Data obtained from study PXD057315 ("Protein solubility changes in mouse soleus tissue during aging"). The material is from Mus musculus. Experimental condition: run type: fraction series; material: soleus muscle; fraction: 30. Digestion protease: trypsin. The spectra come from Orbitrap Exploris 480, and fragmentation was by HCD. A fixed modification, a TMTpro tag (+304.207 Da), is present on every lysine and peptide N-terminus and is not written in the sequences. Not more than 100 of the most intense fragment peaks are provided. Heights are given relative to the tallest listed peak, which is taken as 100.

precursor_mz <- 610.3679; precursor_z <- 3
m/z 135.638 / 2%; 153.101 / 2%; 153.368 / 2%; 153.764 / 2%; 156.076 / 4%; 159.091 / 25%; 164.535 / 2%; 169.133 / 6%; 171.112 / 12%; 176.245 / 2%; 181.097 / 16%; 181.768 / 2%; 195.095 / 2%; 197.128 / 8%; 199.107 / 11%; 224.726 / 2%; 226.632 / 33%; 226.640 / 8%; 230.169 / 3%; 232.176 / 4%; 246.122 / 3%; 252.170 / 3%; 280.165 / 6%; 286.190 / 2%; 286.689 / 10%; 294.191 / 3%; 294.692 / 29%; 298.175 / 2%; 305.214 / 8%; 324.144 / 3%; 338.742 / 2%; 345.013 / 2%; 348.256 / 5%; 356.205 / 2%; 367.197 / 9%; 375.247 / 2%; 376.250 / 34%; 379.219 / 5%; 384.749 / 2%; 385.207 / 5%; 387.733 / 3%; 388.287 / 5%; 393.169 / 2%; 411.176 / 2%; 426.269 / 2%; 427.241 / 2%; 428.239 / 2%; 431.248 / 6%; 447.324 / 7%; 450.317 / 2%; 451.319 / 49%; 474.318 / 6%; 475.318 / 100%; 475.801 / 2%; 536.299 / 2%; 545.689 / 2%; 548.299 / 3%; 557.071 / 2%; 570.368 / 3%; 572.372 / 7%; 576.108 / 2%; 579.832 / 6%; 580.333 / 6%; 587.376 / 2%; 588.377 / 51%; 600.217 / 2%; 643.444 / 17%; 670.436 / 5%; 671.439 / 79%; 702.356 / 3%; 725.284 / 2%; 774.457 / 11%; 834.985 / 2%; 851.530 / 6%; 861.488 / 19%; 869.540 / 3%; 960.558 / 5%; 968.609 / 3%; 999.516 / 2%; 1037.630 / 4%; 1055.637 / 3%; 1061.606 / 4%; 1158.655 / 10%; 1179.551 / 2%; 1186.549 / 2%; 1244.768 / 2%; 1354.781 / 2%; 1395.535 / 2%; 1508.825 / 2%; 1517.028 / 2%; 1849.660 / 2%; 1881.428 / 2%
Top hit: AVPVPTVSWHK, 99%
Mods: only the fixed ones
Formula: C74[13C]14H139N17[15N]4O20
Matched intensity: 77%
Bonds covered: 10 of 10
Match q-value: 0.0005
Taxon: Mus musculus
Neutral mass: 1828.082 Da
Residues the ladder does not order: none
Ion assignments: imm(W) 159.091, int(VP-CO) 169.133, int(PT-CO) 171.112, int(PT-H2O) 181.097, int(VP) 197.128, int(PT) 199.107, int(VPT-H2O) 280.165, y2^2 294.692, int(VPT) 298.175, tag ion 305.214, int(WH) 324.144, a1 348.256, b1 376.250, y3-NH3^2 379.219, int(PTVS) 385.207, y3^2 387.733, int(SWH-H2O) 393.169, int(SWH) 411.176, y4^2 431.248, a2 447.324, y1 451.319, b2 475.318, y2-H2O 570.368, b3 572.372, y7^2 579.832, y7^2 13C 580.333, y2 588.377, a4 643.444, b4 671.439, y3 774.457, b6-H2O 851.530, y4 861.488, b6 869.540, y5 960.558, b7 968.609, b8-H2O 1037.630, b8 1055.637, y6 1061.606, y7 1158.655, y9 1354.781